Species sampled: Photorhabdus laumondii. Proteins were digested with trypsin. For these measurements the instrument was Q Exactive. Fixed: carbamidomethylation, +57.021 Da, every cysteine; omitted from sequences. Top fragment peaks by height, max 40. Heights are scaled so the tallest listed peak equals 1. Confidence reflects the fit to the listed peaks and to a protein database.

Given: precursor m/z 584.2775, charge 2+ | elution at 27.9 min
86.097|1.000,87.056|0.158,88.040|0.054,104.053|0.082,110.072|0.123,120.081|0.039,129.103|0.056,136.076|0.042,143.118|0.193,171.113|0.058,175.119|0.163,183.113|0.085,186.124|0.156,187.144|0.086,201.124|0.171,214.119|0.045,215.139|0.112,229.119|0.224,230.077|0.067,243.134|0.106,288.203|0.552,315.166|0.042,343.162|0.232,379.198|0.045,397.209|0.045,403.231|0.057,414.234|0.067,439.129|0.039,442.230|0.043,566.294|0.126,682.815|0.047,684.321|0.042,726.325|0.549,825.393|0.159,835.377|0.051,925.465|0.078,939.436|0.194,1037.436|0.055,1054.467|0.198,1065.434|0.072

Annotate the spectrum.
175.119 is y1 +R, 288.203 is y2 +I, 403.231 is y3 +D, 566.294 is y4 +Y, 726.325 is y5 +C, 825.393 is y6 +V, 939.436 is y7 +N, 1054.467 is y8 +D, 229.119 is b2 +LD, 343.162 is b3 +N, 442.230 is b4 +V, 1037.436 is y8-NH3, 201.124 is a2, 315.166 is a3, 414.234 is a4, 186.124 is internal NV-CO, 214.119 is internal NV, 230.077 is internal DN, 439.129 is internal CYD, 86.097 is immonium L/I, 87.056 is immonium N, 88.040 is immonium D, 136.076 is immonium Y

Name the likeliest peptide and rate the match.
LDNVCYDIR
Confidence: secure

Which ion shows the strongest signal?
mz=86.097; ion=immonium L/I; description=the immonium ion of leucine or isoleucine

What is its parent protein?
Glutamate-pyruvate aminotransferase AlaA (GPY51_20030, A0A6L9JP42), residues 10 to 18.

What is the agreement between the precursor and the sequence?
The computed m/z is 584.2768; the error is therefore +1.2 ppm.